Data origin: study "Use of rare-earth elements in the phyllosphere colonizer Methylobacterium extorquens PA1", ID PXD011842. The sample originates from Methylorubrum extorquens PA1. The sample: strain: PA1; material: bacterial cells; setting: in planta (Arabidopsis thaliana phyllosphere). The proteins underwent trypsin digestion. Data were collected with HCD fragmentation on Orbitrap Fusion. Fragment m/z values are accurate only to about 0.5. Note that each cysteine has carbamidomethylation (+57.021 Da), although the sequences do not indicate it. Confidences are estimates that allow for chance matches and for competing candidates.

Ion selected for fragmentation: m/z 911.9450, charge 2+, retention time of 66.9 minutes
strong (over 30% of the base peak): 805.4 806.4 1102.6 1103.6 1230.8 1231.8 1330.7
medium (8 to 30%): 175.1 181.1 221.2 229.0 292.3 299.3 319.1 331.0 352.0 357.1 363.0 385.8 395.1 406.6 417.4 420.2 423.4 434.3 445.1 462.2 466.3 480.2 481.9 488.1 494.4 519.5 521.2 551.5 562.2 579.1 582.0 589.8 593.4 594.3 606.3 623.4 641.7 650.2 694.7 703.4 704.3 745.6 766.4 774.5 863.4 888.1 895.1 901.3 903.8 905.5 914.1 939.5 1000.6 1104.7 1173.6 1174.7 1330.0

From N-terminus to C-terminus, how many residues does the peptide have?
Number of residues: 17.

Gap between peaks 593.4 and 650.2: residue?
The interval measures 56.8 and matches glycine (G), residue mass 57.0.

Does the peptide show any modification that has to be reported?
No.

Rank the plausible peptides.
AAMGYVGAPTVPEFQER, near certain

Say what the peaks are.
175.1 y1 | 579.1 y4 | 805.4 y6 | 1102.6 y9 | 1173.6 y10 | 1230.8 y11 | 331.0 b4 | 593.4 b6 | 650.2 b7 | 562.2 y4-NH3 | 703.4 b8-H2O | 1000.6 b11-H2O | 466.3 a5 | 494.4 b5 or y8-H2O^2 | 806.4 y6 isotope | 1231.8 y11 isotope

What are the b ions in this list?
b4, b6 and b7.

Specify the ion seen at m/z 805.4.
m/z 805.4 corresponds to y6, i.e. the last 6 residues (PEFQER), charge 1+.